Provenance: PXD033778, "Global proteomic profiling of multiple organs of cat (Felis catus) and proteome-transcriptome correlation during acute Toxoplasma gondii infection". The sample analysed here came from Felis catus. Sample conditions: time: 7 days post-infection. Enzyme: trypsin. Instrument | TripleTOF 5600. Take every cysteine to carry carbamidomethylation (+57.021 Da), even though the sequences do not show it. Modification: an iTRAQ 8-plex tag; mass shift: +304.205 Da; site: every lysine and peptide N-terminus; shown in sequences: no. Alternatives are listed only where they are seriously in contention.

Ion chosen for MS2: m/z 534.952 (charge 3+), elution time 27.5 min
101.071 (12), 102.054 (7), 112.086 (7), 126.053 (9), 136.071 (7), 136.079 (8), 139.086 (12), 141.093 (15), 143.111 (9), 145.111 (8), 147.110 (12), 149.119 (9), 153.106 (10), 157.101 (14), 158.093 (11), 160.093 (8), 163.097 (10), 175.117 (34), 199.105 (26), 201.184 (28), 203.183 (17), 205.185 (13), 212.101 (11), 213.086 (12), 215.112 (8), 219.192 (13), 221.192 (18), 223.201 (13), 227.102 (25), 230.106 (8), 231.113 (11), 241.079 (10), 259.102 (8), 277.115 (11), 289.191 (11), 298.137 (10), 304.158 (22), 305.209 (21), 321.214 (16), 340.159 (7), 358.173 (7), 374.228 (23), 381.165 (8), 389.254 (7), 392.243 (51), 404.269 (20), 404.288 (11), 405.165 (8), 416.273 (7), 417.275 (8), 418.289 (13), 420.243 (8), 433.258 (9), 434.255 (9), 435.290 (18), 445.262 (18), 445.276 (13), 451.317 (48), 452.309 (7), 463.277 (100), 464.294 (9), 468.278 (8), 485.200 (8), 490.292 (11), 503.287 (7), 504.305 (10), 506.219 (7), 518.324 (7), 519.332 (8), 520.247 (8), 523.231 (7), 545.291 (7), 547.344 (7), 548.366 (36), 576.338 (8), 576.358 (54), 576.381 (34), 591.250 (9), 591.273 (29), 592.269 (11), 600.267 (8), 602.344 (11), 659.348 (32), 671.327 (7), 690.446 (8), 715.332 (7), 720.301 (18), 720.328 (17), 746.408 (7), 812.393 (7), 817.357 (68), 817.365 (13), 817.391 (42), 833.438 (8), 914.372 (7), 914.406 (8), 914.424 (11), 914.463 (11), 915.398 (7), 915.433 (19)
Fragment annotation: 463.277 = b2, 576.358 = b3, 392.243 = b1, 548.366 = a3, 175.117 = y1, 591.273 = y5, 304.158 = y2, 305.209 = intact tag, 435.290 = a2, 720.328 = y6, 445.276 = b2-H2O, 817.365 = y7, 158.093 = y1-NH3, 914.424 = y8, 298.137 = PEA internal, 112.086 = Imm-R-NH3, 102.054 = Imm-E
Best candidate: SALLPPEASEER (confident)
PTMs: only the fixed ones
Protein's organism: Felis catus